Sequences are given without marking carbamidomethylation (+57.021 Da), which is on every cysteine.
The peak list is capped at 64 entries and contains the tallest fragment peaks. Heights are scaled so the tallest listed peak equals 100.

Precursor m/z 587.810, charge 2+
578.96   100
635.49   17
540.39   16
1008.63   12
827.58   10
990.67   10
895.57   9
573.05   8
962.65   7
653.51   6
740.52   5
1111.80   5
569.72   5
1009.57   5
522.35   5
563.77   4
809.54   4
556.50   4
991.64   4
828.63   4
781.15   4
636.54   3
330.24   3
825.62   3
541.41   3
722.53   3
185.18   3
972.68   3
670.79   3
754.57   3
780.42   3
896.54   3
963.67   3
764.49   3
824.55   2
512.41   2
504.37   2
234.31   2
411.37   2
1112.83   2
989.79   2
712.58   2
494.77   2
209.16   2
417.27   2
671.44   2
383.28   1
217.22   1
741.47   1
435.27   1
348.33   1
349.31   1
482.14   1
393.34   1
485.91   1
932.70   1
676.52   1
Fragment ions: [(185.18, "y1 +R(+10.01)"), (348.33, "y2 +Y"), (635.49, "y5 +ISS"), (764.49, "y6 +E"), (895.57, "y7 +M"), (1008.63, "y8 +L"), (540.39, "b4"), (653.51, "b5 +I"), (740.52, "b6 +S"), (827.58, "b7 +S"), (990.67, "b8 +Y"), (330.24, "y2-H2O"), (504.37, "y4-H2O"), (722.53, "b6-H2O"), (809.54, "b7-H2O"), (972.68, "b8-H2O"), (512.41, "a4"), (962.65, "a8"), (578.96, "prec-H2O++"), (541.41, "b4 isotope"), (741.47, "b6 isotope"), (828.63, "b7 isotope"), (896.54, "y7 isotope"), (1009.57, "y8 isotope")]
Ranked matches:
  R(+10.01)LMEISSYR(+10.01) | firm, 99%
Modifications: a heavy SILAC label on R1 and a heavy SILAC label on R9 | Chemical formula: C37[13C]12H83N7[15N]8O15S | Monoisotopic mass: 1173.6079 Da | Explained intensity: 73% | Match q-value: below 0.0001 | Species: Staphylococcus aureus | Neutral mass: 1173.605 Da

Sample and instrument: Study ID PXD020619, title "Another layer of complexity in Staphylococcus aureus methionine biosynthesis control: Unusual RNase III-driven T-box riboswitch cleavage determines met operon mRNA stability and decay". The sample analysed here came from Staphylococcus aureus subsp. aureus str. Newman. The sample: strain: Newman; material: cells; medium: chemically defined medium without methionine; treatment: methionine addition after methionine deprivation; dose: 10 mM methionine. The peptides result from digestion with trypsin. Expect fragment mass errors of up to 0.5 m/z.